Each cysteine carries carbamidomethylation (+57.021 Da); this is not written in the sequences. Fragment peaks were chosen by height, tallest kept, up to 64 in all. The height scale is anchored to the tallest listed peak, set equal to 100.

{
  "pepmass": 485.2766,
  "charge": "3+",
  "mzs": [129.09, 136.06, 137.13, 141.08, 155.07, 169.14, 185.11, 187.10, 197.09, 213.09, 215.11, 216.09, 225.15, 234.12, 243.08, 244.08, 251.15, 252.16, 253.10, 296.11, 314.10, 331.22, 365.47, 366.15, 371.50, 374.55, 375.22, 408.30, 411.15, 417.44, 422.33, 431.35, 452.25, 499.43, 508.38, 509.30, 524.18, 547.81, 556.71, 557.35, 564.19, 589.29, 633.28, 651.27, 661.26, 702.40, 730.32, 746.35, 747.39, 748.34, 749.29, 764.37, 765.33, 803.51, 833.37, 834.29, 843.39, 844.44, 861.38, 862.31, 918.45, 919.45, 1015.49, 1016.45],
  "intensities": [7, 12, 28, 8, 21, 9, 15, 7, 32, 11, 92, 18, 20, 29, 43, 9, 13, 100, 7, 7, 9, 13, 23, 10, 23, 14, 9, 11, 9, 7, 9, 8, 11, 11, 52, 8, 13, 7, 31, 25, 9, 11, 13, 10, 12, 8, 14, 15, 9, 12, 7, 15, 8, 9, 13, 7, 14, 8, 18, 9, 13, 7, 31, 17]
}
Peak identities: 155.07 [y1] | 215.11 [a2] | 225.15 [b2-H2O] | 234.12 [y2-H2O] | 243.08 [b2] | 252.16 [y2] | 314.10 [a3] | 452.25 [y4] | 499.43 [y9-H2O++] | 508.38 [y9++] | 547.81 [y10-H2O++] | 556.71 [y10++] | 589.29 [y5] | 633.28 [b6-H2O] | 651.27 [b6] | 702.40 [y6] | 803.51 [y7] | 918.45 [y8] | 919.45 [y8 iso1] | 1015.49 [y9] | 1016.45 [y9 iso1]
Leading candidate: ELVPPDTLHSLPK(+8.01)
Confidence in the match: 99%
Precursor error: +0.8 ppm
Backbone bonds with an ion: 10 of 12
Taxon: Homo sapiens

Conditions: The sample material stems from Homo sapiens. The instrument in this experiment was Orbitrap Fusion. MS2 resolution: low (0.5 m/z tolerance).